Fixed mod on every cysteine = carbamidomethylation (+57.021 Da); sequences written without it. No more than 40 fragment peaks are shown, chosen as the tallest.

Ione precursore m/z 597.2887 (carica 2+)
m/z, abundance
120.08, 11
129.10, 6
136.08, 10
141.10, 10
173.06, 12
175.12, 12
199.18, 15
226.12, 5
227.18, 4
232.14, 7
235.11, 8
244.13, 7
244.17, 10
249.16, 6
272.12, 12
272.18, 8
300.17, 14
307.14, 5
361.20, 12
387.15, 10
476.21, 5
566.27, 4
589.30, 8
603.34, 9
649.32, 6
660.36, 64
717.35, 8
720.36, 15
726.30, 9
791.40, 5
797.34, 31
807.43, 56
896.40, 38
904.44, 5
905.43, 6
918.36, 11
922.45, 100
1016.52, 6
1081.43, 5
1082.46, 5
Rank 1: DGVDFGK[GG]WR (confident)
Molecular formula: C53H76N16O16
Precursor mass error: +0.3 ppm
Intensity explained: 55%
From protein: Fructose-bisphosphate aldolase B (Aldob, Q91Y97)
Position in protein: 141-149
Species: Mus musculus
Neutral mass: 1192.563 Da
Stretches of unproven order: D1-G2
Annotated peaks:
ion	m/z
imm. F	120.08
b2	173.06
y1	175.12
a3	244.13
b3	272.12
y2	361.20
b4	387.15
y3	603.34
y4	660.36
y5	807.43
y6-18	904.44
y6-17	905.43
y6	922.45

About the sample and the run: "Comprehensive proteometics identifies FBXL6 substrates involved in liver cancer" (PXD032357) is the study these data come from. Origin (species): Mus musculus. Tissue ground in liquid nitrogen, lysed in 8 M urea with protease inhibitors and sonicated; proteins digested and ubiquitinated peptides enriched for label-free quantitative ubiquitomics on an Orbitrap Fusion. Conditions of this sample: material: liver tissue; health: hepatocellular carcinoma. Enzymatic digestion was performed using trypsin. Acquired on Orbitrap Fusion with HCD.